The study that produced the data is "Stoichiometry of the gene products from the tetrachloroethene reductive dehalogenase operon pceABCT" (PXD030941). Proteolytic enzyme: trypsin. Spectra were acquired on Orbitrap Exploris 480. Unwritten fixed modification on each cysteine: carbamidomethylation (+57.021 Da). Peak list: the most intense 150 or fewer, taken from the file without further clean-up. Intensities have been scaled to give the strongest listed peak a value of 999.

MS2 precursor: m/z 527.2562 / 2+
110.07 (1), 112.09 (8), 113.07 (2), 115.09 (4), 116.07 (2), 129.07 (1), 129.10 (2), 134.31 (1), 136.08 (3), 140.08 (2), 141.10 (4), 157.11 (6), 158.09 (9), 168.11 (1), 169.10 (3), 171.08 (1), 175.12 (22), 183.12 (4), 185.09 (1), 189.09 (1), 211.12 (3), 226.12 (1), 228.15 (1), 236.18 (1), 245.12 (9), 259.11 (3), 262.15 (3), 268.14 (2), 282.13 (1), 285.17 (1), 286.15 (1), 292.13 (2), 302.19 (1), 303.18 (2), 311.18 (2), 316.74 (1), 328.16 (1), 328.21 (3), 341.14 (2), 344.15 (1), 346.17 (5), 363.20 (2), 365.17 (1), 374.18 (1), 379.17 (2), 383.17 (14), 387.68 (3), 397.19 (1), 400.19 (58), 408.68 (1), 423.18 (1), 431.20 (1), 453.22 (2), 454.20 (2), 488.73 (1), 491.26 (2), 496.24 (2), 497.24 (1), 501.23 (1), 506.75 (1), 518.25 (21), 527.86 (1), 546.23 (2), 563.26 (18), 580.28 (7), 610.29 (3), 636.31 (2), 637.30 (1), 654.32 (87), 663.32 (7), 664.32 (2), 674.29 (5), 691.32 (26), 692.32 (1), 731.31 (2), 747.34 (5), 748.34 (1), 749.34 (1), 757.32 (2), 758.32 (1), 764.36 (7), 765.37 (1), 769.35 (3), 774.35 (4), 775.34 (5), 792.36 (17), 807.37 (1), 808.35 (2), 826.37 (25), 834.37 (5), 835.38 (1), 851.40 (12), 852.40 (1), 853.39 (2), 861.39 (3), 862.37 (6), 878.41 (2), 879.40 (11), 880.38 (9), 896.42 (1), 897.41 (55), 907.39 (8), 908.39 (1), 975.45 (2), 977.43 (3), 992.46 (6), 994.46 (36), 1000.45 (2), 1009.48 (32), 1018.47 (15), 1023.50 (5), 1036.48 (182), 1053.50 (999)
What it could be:
- RAGDYQTSR: confident
Chemical formula: C42H68N16O16
Calculated mass: 1052.4999 Da
Cleavages seen: 8 of 8
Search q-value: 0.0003
Measured neutral mass: 1052.498 Da
Order not shown by the fragments: none
Matched peaks:
112.09 → immonium R-NH3
136.08 → immonium Y
157.11 → y1-H2O
158.09 → y1-NH3
175.12 → y1
211.12 → b2-NH3
228.15 → b2
245.12 → y2-NH3
262.15 → y2
282.13 → b5++
285.17 → b3
346.17 → y3-NH3
363.20 → y3
383.17 → b4-NH3
387.68 → b7-H2O++
400.19 → b4
431.20 → b8-H2O++
491.26 → y4
518.25 → prec-H2O++
546.23 → b5-NH3
563.26 → b5
636.31 → y5-H2O
654.32 → y5
663.32 → a6
674.29 → b6-NH3
691.32 → b6
692.32 → b6 13C
764.36 → a7
765.37 → a7 13C
769.35 → y6
774.35 → b7-H2O
775.34 → b7-NH3
792.36 → b7
808.35 → y7-H2O
826.37 → y7
851.40 → a8
852.40 → a8 13C
861.39 → b8-H2O
862.37 → b8-NH3
879.40 → b8
880.38 → y8-NH3
897.41 → y8
1053.50 → prec